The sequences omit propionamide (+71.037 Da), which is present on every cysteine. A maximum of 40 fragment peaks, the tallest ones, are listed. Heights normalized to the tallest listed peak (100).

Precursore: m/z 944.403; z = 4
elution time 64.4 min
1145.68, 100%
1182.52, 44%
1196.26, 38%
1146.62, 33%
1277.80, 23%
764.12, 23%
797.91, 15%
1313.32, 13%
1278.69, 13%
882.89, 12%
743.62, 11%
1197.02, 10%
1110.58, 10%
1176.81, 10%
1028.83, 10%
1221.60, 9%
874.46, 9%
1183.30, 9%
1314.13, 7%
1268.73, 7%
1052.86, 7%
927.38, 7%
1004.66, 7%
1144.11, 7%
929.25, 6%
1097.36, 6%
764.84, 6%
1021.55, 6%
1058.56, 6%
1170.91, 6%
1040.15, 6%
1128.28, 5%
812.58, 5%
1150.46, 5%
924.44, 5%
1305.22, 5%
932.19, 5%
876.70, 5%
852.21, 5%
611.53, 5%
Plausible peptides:
1. LVDTCAAEFEAYTPYYYSTYEM(+15.99)EDESRPDTK (confidence 0.90)
Mods: oxidation on M22; Explained intensity: 49%
Interpreted peaks:
y18^2+	1145.68
y19^2+	1196.26
y20^2+	1277.80
y18^3+	764.12
y19^3+	797.91
y21^2+	1313.32
b13^2+	743.62
b11	1221.60
b8	874.46
b9	1021.55
b10	1150.46

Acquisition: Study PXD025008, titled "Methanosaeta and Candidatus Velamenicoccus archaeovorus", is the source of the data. Experimental condition: run type: fraction series; organism: Methanosaeta and Candidatus Velamenicoccus archaeovorus (enrichment culture); material: cells; medium: methanogenic medium with limonene as carbon source; extract: 10 000 S pellet (10kS cells); fraction: gel slice 02. The protease here was trypsin. Spectra from LTQ Orbitrap Velos, fragmentation method CID. Fragment tolerance: 0.5 m/z.